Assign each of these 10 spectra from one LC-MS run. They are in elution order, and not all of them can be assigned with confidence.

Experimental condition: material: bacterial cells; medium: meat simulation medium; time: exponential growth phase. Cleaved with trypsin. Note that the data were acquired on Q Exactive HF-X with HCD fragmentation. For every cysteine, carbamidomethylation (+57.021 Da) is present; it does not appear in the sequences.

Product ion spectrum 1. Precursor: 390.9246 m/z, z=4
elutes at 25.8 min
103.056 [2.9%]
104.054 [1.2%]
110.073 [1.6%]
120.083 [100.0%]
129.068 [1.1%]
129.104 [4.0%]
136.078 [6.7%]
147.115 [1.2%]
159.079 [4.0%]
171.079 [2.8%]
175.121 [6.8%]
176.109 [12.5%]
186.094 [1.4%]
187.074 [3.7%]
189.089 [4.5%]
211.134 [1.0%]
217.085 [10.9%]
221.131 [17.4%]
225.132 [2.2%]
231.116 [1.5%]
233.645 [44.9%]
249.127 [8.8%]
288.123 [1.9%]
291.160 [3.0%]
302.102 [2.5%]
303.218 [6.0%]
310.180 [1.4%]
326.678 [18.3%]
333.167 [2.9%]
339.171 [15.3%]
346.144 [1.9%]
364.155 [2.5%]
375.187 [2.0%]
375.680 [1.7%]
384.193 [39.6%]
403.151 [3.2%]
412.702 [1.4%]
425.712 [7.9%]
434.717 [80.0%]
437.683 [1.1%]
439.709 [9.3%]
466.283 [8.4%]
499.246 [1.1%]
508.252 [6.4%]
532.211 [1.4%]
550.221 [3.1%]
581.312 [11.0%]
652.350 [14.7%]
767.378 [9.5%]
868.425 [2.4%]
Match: not identified

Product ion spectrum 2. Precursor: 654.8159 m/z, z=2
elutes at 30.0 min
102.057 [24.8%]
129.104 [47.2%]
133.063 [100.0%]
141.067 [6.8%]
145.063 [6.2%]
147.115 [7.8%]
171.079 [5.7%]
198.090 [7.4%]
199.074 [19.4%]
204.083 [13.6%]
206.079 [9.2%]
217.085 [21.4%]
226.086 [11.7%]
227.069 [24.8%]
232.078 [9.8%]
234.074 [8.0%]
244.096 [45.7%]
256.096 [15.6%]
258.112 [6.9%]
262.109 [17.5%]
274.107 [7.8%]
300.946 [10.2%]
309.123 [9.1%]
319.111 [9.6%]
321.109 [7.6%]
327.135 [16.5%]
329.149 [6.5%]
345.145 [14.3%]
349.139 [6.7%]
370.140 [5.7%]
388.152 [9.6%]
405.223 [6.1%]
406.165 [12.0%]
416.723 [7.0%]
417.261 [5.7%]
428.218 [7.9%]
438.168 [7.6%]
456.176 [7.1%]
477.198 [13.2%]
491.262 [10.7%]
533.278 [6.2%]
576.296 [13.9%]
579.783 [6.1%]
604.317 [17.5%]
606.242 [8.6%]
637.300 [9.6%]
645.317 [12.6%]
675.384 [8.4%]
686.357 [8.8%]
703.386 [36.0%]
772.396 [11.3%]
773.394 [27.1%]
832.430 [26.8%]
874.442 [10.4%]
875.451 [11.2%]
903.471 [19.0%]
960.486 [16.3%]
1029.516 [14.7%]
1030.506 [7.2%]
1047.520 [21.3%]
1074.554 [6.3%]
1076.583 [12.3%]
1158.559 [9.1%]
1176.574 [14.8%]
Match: KFEQAVEAGSEN
How sure: 99%
Modified residues: none
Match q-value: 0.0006
Order taken from the database: K1-E3
Peak annotations:
  102.057 immonium E
  133.063 y1+
  145.063 int. GS
  199.074 int. SE-H2O
  217.085 int. SE
  244.096 y2-H2O+
  256.096 int. GSE-H2O
  258.112 int. EQ
  262.109 y2+
  274.107 int. GSE
  329.149 int. EQA
  345.145 int. EAGS
  349.139 y3+
  388.152 y4-H2O+
  405.223 b3+
  406.165 y4+
  416.723 b7++
  428.218 int. EQAV
  477.198 y5+
  533.278 b4+
  579.783 b11-H2O++
  604.317 b5+
  606.242 y6+
  686.357 b6-NH3+
  703.386 b6+
  832.430 b7+
  903.471 b8+
  960.486 b9+
  1029.516 b10-H2O+
  1030.506 b10-NH3+
  1047.520 b10+
  1158.559 b11-H2O+
  1176.574 b11+

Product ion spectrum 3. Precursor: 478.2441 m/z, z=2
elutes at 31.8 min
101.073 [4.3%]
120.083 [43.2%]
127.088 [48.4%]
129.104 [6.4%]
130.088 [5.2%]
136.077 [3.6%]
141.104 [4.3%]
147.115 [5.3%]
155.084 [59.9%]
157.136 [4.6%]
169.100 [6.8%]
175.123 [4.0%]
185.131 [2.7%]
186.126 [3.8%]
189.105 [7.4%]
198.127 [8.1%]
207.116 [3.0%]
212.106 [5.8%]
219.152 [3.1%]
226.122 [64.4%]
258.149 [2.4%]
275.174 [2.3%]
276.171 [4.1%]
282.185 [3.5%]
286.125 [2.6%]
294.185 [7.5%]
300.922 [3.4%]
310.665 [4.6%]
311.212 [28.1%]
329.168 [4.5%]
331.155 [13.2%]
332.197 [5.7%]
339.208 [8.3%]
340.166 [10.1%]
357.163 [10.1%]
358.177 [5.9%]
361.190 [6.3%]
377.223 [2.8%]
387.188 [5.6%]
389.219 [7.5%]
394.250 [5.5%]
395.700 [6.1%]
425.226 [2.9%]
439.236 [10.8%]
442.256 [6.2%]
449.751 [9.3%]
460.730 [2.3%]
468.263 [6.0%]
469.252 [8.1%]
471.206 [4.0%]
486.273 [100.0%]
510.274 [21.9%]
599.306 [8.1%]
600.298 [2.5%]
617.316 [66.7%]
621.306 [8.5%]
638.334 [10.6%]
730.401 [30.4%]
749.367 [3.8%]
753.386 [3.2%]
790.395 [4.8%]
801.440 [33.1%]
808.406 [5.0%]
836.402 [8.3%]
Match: FST[Dehydrated]QAYTR
How sure: 65%
Could also be: FS[Dehydrated]TQAYTR [10%]
Same sequence; the site is what is uncertain.
Peak annotations, assuming the first:
  101.073 immonium Q
  120.083 immonium F
  136.077 immonium Y
  175.123 y1+
  207.116 a2+
  276.171 y2+
  310.665 y5-H2O++
  361.190 y6++
  395.700 y7-H2O++
  439.236 y3+
  510.274 y4+
  621.306 y5-NH3+
  638.334 y5+
  790.395 y7-H2O+
  808.406 y7+

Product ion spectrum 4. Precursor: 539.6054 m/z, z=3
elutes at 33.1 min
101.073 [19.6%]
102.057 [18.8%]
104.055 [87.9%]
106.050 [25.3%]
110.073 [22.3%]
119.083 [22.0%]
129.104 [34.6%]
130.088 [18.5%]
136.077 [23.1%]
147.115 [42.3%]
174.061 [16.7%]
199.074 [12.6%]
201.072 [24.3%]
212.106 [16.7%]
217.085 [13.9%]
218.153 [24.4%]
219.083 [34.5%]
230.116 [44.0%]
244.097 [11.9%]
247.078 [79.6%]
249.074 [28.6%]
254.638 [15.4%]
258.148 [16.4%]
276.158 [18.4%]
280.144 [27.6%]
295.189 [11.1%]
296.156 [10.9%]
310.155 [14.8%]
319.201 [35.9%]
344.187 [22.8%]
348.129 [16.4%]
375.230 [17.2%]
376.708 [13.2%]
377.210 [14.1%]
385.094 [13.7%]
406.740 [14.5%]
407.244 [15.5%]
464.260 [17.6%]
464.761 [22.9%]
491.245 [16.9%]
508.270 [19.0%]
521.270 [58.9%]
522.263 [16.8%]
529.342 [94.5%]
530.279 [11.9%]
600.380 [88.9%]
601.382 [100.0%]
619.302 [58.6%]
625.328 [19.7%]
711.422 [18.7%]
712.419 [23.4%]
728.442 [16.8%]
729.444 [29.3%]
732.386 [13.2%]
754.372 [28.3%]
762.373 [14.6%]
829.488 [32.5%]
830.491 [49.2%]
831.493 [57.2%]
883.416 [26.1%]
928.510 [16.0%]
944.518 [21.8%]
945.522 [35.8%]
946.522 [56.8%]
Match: AAHPNQLEESYVEK with an M+2 precursor
How sure: 99%
Modified residues: none
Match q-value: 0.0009
Protein: tRNA (Adenosine(37)-N6)-threonylcarbamoyltransferase complex dimerization subunit type 1 TsaB (tsaB, A0AAW9K3N9)
Order taken from the database: A1-H3, P4-N5, S10-Y11
Peak annotations:
  101.073 immonium Q
  102.057 immonium E
  110.073 immonium H
  129.104 y1-H2O+
  130.088 y1-NH3+
  136.077 immonium Y
  147.115 y1+
  258.148 y2-H2O+
  276.158 y2+
  280.144 b3+
  310.155 b6++
  375.230 y3+
  491.245 b5+
  521.270 y4-NH3+
  619.302 b6+
  625.328 y5+
  732.386 b7+
  754.372 y6+
  883.416 y7+

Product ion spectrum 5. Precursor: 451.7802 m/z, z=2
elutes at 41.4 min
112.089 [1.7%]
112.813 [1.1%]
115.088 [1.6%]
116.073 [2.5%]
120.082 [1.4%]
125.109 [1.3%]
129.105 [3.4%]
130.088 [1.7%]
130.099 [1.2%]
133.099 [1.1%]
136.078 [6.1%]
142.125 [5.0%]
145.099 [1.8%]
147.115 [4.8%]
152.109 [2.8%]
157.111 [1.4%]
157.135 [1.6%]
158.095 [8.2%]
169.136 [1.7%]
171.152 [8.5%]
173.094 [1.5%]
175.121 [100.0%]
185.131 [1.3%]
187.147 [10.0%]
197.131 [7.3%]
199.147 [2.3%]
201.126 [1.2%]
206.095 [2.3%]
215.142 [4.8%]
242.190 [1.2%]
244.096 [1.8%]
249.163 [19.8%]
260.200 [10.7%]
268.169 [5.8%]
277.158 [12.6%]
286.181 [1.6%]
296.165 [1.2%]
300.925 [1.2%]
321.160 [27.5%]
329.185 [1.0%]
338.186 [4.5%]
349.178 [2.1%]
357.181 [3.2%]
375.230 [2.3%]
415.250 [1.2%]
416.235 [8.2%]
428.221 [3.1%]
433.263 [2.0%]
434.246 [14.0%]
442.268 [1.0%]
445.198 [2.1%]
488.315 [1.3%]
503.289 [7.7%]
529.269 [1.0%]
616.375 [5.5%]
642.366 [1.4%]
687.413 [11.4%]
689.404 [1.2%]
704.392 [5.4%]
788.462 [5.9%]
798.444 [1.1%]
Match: LTALGADIK with an M+1 precursor
How sure: 99%
Modified residues: none
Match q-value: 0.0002
Protein: UDP-N-acetylglucosamine 1-carboxyvinyltransferase (murA, A0AAW9K6L0)
Order taken from the database: G5-A6
Peak annotations:
  129.105 y1-H2O+
  130.088 y1-NH3+
  147.115 y1+
  187.147 a2+
  197.131 b2-H2O+
  215.142 b2+
  242.190 y2-H2O+
  244.096 int. GAD
  260.200 y2+
  268.169 b3-H2O+
  286.181 b3+
  357.181 int. LGAD
  375.230 y3+
  442.268 precursor-H2O++
  503.289 y5+
  616.375 y6+
  687.413 y7+
  788.462 y8+

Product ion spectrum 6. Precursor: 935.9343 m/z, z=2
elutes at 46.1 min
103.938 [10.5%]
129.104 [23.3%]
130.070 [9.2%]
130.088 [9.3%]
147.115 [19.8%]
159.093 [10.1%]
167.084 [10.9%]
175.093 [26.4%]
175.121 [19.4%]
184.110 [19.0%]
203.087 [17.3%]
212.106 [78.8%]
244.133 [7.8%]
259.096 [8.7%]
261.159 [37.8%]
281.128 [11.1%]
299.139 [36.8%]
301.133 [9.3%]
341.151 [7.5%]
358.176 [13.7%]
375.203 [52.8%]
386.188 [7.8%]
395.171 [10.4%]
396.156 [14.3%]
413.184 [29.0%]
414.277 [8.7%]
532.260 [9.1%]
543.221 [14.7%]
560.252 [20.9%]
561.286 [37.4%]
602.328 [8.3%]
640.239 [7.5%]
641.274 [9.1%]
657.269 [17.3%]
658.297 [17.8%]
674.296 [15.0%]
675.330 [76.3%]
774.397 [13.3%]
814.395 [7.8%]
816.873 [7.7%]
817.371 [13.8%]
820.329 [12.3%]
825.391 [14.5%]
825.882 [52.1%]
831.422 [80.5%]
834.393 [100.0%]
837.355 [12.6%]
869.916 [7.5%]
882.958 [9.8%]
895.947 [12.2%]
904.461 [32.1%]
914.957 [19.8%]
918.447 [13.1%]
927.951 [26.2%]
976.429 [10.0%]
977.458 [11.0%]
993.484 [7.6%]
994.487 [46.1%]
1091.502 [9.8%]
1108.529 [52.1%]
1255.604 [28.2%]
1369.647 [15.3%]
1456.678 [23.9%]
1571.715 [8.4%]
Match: MAPNSNFNYGVNWNNK with an M+1 precursor
How sure: 99%
Modified residues: none
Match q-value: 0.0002
Protein: DUF916 and DUF3324 domain-containing protein (RAK27_13030, A0AAW9K1H4)
Order taken from the database: P3-N4
Peak annotations:
  129.104 y1-H2O+
  130.088 y1-NH3+
  147.115 y1+
  159.093 immonium W
  175.093 a2+
  184.110 int. PN-CO
  203.087 b2+
  212.106 int. PN
  244.133 y2-NH3+
  261.159 y2+
  281.128 int. PNS-H2O
  299.139 int. PNS
  301.133 int. NW
  358.176 y3-NH3+
  375.203 y3+
  413.184 int. PNSN
  560.252 int. PNSNF
  561.286 y4+
  658.297 y5-NH3+
  674.296 int. PNSNFN
  675.330 y5+
  774.397 y6+
  814.395 y7-NH3+
  825.391 y14-H2O++
  825.882 y14-NH3++
  831.422 y7+
  834.393 y14++
  869.916 y15++
  977.458 y8-NH3+
  994.487 y8+
  1091.502 y9-NH3+
  1108.529 y9+
  1255.604 y10+
  1369.647 y11+
  1456.678 y12+

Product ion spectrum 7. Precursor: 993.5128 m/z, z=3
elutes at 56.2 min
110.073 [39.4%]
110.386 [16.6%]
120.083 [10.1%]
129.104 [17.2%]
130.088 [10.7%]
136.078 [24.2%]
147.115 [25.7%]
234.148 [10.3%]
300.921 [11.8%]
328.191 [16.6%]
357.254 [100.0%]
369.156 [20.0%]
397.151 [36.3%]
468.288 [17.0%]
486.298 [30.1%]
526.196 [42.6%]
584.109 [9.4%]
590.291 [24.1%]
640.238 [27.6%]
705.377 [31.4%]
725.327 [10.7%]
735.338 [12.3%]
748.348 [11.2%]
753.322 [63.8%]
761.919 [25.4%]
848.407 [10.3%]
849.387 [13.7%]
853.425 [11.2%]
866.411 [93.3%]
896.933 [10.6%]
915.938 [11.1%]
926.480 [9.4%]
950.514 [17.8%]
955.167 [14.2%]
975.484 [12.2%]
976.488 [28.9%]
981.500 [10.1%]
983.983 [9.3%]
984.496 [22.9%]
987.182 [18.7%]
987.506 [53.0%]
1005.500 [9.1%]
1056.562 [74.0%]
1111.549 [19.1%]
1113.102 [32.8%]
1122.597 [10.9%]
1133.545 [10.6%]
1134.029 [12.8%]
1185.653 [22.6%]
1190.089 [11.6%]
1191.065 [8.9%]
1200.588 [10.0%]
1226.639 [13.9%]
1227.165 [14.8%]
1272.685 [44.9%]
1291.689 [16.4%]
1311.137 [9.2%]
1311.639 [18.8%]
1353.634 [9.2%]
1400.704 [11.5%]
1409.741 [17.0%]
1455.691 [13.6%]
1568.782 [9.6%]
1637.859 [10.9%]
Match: DSGHENIIPTYIDLHSSQEELIEPLK with an M+1 precursor
How sure: 99%
Modified residues: none
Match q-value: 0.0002
Protein: NAD(P)H-binding protein (RAK27_14180, A0AAW9K5F4)
Order taken from the database: D1-H4, P9-I12, S17-I22, P24-L25
Peak annotations:
  110.073 immonium H
  129.104 y1-H2O+
  130.088 y1-NH3+
  136.078 immonium Y
  147.115 y1+
  357.254 y3+
  369.156 a4+
  397.151 b4+
  468.288 y4-H2O+
  486.298 y4+
  526.196 b5+
  590.291 int. PTYID
  640.238 b6+
  705.377 y12++
  725.327 a7+
  753.322 b7+
  761.919 y13++
  848.407 b8-H2O+
  849.387 b8-NH3+
  853.425 b15++
  866.411 b8+
  896.933 b16++
  987.182 precursor-H2O+++
  987.506 precursor-NH3+++
  1056.562 y18++
  1113.102 y19++
  1185.653 y10+
  1272.685 y11+
  1311.137 b23++
  1311.639 b23++ 13C
  1409.741 y12+
  1455.691 b13+
  1568.782 b14+
  1637.859 y14+

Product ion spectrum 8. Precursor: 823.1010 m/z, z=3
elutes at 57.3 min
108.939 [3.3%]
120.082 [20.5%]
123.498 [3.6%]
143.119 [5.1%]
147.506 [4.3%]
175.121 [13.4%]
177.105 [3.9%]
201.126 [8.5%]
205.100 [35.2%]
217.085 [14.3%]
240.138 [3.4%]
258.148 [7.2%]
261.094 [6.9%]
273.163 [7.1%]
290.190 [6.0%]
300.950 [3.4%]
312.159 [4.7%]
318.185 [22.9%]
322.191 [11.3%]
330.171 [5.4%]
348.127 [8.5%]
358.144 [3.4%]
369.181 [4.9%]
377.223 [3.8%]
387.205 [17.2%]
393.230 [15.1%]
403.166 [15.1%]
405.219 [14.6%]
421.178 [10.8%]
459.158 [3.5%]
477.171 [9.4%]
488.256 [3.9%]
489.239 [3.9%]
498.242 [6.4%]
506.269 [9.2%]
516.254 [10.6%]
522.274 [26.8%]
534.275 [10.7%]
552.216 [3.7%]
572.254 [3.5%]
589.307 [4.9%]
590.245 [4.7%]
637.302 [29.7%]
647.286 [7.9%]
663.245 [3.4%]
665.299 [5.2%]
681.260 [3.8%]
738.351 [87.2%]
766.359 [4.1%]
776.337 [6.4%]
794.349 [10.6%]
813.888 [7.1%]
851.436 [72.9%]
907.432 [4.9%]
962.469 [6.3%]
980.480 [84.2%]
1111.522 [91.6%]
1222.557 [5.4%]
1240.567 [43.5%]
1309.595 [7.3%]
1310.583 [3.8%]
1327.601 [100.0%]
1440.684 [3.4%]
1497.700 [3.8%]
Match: unknown

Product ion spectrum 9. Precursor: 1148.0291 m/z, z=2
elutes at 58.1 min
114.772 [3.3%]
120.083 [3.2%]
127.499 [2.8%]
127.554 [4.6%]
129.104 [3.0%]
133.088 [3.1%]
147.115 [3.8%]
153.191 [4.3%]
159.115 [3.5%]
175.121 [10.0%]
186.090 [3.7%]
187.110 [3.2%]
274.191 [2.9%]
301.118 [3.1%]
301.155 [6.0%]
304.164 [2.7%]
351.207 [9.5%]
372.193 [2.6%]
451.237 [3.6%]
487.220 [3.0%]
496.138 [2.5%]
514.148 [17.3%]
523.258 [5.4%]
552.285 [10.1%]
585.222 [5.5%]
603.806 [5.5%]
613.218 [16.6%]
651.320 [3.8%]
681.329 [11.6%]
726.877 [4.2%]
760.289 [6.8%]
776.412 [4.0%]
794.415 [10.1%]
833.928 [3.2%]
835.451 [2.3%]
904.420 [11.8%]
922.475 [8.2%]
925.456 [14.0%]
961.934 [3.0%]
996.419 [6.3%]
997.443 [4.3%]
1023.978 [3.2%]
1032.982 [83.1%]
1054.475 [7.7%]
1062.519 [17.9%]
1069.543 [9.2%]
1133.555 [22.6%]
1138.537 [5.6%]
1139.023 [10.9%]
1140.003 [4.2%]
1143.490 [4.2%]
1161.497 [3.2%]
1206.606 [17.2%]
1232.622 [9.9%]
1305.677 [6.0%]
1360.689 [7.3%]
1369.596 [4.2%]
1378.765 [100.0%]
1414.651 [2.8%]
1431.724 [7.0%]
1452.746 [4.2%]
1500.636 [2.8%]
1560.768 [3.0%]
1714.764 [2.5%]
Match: SVNADSCEAQVAHMIETFER with an M+1 precursor
How sure: 99%
Modified residues: only the fixed ones
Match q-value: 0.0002
Protein: M20/M25/M40 family metallo-hydrolase (RAK27_06580, A0AAW9K1W3)
Order taken from the database: S1-V2, S6-C7
Peak annotations:
  120.083 immonium F
  159.115 a2+
  175.121 y1+
  187.110 b2+
  301.118 int. NAD
  301.155 b3+
  304.164 y2+
  372.193 b4+
  451.237 y3+
  487.220 b5+
  552.285 y4+
  681.329 y5+
  776.412 y6-H2O+
  794.415 y6+
  904.420 y15++
  925.456 y7+
  961.934 y16++
  1054.475 y18++
  1062.519 y8+
  1133.555 y9+
  1139.023 precursor-NH3++
  1143.490 b11-H2O+
  1161.497 b11+
  1232.622 y10+
  1360.689 y11+
  1369.596 b13+
  1431.724 y12+
  1500.636 b14+
  1560.768 y13+

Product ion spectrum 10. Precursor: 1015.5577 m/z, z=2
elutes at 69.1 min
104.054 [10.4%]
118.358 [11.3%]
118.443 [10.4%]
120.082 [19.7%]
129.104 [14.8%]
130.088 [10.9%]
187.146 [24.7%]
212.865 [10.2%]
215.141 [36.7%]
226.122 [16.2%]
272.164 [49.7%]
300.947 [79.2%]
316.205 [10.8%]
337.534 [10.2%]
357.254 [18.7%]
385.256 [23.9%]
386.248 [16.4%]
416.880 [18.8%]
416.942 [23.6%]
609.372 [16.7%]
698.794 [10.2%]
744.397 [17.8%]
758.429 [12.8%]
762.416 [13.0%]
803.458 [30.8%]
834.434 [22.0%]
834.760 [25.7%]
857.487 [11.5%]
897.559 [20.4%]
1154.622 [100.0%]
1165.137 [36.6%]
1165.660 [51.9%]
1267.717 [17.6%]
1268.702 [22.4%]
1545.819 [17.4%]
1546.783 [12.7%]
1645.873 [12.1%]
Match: TIGLVDYLPEATFTFITK with an M+1 precursor
How sure: 90%
Modified residues: none
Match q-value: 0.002
Protein: DNA topoisomerase 4 subunit A (parC, A0AAW9JUK9)
Order taken from the database: T1-I2, D6-Y7, P9-A11, T12-F13, T14-K18
Peak annotations:
  120.082 immonium F
  129.104 y1-H2O+
  130.088 y1-NH3+
  187.146 a2+
  215.141 b2+
  272.164 b3+
  357.254 a4+
  385.256 b4+
  609.372 y5+
  744.397 b7-H2O+
  762.416 b7+
  857.487 y7+
  1154.622 y10+
  1267.717 y11+
  1545.819 y13+